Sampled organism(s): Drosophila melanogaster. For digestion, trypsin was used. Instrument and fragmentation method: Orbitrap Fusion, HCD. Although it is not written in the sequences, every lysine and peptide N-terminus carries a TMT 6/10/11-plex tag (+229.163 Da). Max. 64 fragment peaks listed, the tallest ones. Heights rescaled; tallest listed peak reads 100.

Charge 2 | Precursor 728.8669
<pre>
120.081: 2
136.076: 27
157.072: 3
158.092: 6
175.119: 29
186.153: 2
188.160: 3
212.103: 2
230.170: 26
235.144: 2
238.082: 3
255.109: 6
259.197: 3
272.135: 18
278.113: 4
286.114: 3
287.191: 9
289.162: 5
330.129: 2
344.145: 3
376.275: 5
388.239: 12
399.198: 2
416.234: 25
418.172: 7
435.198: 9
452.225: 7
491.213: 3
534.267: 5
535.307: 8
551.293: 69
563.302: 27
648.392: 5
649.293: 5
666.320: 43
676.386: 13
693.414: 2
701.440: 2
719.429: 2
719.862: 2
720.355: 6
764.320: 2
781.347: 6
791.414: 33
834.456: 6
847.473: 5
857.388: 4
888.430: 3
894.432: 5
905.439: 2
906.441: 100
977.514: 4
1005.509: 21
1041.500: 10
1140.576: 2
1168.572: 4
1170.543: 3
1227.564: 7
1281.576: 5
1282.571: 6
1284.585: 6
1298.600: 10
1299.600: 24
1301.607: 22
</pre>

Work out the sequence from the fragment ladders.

The precursor m/z of 728.8669 at charge 2+ translates to a neutral mass of 1455.719 Da.

Series: y; read from: C-terminus; start: water plus a proton (19.018):
y1 175.119: +156.101 = R
y2 289.162: +114.043 = N
y3 452.225: +163.063 = Y
y4 551.293: +99.068 = V
y5 666.320: +115.027 = D
y6 781.347: +115.027 = D
y7 894.432: +113.085 = L/I
y8 1041.500: +147.068 = F
y9 1170.543: +129.043 = E
Last y ion to MH+: 286.18 = G with the terminal +229.16

The b ladder begins at 1.007 (a proton) and is read from the N-terminus:
b1 287.191: +286.184 = G with the terminal +229.16
b2 416.234: +129.043 = E
b3 563.302: +147.068 = F
b4 676.386: +113.084 = L/I
b5 791.414: +115.028 = D
b6 906.441: +115.027 = D
b7 1005.509: +99.068 = V
b8 1168.572: +163.063 = Y
Gap from the last b ion to MH+ - H2O: 270.14 = a gap, perhaps N + R

Peptide matched to the spectrum: GEFLDDVYNR, computed mass 1455.720 Da. These steps cannot tell L from I.

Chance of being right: 99%
Ion assignments: 120.081 = imm. F | 136.076 = imm. Y | 158.092 = y(1)-NH3 | 175.119 = y(1) | 230.170 = cleaved tag | 259.197 = a(1) | 272.135 = y(2)-NH3 | 278.113 = internal YN | 287.191 = b(1) | 289.162 = y(2) | 330.129 = internal DDV | 344.145 = internal LDD | 388.239 = a(2) | 416.234 = b(2) | 435.198 = y(3)-NH3 | 452.225 = y(3) | 491.213 = internal FLDD | 534.267 = y(4)-NH3 | 535.307 = a(3) | 551.293 = y(4) | 563.302 = b(3) | 648.392 = a(4) | 649.293 = y(5)-NH3 | 666.320 = y(5) | 676.386 = b(4) | 719.862 = p-H2O(2+) | 720.355 = p-NH3(2+) | 764.320 = y(6)-NH3 | 781.347 = y(6) | 791.414 = b(5) | 888.430 = b(6)-H2O | 894.432 = y(7) | 906.441 = b(6) | 977.514 = a(7) | 1005.509 = b(7) | 1041.500 = y(8) | 1140.576 = a(8) | 1168.572 = b(8) | 1170.543 = y(9)